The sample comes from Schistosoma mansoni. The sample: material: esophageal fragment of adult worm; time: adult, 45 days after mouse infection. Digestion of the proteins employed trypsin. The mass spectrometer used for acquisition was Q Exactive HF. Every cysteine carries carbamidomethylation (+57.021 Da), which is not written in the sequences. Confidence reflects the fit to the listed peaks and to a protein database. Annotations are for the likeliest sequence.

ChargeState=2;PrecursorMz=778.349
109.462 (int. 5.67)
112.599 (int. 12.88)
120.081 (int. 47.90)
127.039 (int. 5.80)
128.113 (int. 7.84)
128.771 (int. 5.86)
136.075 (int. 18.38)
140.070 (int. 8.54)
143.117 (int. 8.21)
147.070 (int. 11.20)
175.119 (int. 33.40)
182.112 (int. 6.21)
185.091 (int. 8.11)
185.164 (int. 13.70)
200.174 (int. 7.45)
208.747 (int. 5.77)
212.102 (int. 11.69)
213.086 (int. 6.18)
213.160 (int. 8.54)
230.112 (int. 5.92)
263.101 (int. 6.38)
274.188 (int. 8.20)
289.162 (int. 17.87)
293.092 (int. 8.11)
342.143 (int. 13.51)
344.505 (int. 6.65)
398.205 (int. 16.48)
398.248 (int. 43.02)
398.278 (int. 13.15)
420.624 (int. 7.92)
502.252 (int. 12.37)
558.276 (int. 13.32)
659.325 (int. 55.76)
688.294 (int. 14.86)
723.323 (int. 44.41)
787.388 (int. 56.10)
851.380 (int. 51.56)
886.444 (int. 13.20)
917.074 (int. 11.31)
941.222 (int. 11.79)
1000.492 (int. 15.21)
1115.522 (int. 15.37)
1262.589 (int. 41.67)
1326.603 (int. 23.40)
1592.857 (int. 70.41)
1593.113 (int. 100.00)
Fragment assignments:
y1: 175.119
y2: 289.162
y5: 723.323
y6: 851.380
b2: 230.112
y4-CH4SO: 558.276
y5-CH4SO: 659.325
y6-CH4SO: 787.388
y8-CH4SO: 1000.492
y9-CH4SO: 1115.522
y10-CH4SO: 1262.589
b2-H2O: 212.102
b2-NH3: 213.086
b6-NH3: 688.294
immonium F: 120.081
Best candidate: QTFDNVQTWM[+15.9949]NR
Probability: 0.90
Alternative assignments: none close
Elemental formula: C66H98N20O22S
Calculated mass: 1554.6885 Da
Bonds covered: 5 of 11
Protein: Ras-related protein Rab-13 (Q26554)
Residues: 95-106